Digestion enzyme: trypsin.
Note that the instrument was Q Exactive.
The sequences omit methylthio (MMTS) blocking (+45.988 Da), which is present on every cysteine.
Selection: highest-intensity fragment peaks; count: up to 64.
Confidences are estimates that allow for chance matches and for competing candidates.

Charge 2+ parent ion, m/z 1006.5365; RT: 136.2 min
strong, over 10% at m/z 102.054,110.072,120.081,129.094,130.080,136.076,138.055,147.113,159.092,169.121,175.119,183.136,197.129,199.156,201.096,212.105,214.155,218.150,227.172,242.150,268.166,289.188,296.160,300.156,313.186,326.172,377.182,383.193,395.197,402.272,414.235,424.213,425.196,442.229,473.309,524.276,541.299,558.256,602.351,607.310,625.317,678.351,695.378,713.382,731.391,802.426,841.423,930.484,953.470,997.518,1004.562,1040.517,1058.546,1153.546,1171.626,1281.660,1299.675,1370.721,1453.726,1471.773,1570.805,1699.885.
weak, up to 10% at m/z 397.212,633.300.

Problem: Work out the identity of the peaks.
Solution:
ion	m/z
y1 +K	147.113
y2 +A	218.150
y3 +A	289.188
y4 +L	402.272
y5 +A	473.309
y6 +E	602.351
y7 +E	731.391
y8 +A	802.426
y9 +Q	930.484
y10 +Q	1058.546
y11 +L	1171.626
y12 +Q	1299.675
y13 +A	1370.721
y14 +T	1471.773
y16 +EV	1699.885
b2 +QL	242.150
b3 +A	313.186
b4 +E	442.229
b5 +V	541.299
b7 +TA	713.382
b12	1281.660
y10-H2O	1040.517
b3-NH3	296.160
b4-H2O	424.213
b4-NH3	425.196
b5-NH3	524.276
b6-NH3	625.317
b7-H2O	695.378
a2	214.155
a4	414.235
precursor-H2O++	997.518
int(AEV)	300.156
imm(E)	102.054

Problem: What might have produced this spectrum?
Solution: QLAEVTAQLQQAEEALAAK, probability 0.99

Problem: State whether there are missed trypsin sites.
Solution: Zero missed sites.

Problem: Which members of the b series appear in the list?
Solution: b2, b3, b4, b5, b7 and b12.